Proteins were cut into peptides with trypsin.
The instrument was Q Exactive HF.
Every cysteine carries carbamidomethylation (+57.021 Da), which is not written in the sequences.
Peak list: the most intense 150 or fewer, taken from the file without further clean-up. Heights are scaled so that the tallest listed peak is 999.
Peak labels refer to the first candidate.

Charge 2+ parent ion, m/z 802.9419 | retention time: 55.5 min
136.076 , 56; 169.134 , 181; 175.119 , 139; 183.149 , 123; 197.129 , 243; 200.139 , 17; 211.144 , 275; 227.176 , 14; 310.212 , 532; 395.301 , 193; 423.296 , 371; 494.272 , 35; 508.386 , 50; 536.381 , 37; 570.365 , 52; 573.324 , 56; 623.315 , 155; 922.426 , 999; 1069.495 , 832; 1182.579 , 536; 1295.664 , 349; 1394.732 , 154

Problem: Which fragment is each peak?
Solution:
* 922.426 = y8
* 1069.495 = y9
* 1182.579 = y10
* 310.212 = b3
* 423.296 = b4
* 1295.664 = y11
* 211.144 = b2
* 197.129 = internal PV
* 395.301 = a4
* 169.134 = internal PV-CO
* 623.315 = y5
* 1394.732 = y12
* 175.119 = y1
* 183.149 = a2
* 570.365 = internal PVLLF
* 508.386 = a5
* 536.381 = b5
* 494.272 = y4
* 227.176 = internal LL

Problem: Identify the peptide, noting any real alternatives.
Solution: LPVLLFPSDQ(deam)FATR
Conf.: 0.98

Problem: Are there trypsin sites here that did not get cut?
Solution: No.